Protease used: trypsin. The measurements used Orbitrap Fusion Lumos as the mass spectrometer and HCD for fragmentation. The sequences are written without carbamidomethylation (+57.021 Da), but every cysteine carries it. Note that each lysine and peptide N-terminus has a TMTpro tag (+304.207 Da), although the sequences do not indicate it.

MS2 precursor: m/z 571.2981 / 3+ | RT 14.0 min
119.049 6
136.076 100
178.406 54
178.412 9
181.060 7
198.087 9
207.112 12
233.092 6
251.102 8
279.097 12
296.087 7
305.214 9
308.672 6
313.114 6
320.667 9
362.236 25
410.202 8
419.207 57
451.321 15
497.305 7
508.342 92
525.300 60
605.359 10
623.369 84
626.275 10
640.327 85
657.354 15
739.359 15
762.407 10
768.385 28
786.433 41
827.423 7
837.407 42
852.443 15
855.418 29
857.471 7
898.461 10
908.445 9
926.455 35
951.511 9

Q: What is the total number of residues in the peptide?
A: A total of 10 residues.

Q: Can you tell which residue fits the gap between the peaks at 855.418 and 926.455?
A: The gap amounts to 71.037; the matching residue is alanine (A) at residue mass 71.037.

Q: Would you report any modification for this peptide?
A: Negative.

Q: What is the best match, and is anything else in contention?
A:
#1 GYDQSAYDGK - confident

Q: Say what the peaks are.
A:
136.076  Imm-Y
251.102  int(YD-CO)
279.097  int(YD)
305.214  tag ion
362.236  b1
451.321  y1
497.305  a2
508.342  y2
525.300  b2
605.359  y3-H2O
623.369  y3
640.327  b3
768.385  b4
786.433  y4
827.423  a5
837.407  b5-H2O
855.418  b5
857.471  y5
898.461  a6
908.445  b6-H2O
926.455  b6

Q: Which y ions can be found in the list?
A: y1, y2, y3, y4 and y5.

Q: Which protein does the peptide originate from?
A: HLA class I histocompatibility antigen, C alpha chain (HLA-C, P10321), residues 136 to 145.

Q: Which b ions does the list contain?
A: b1, b2, b3, b4, b5 and b6.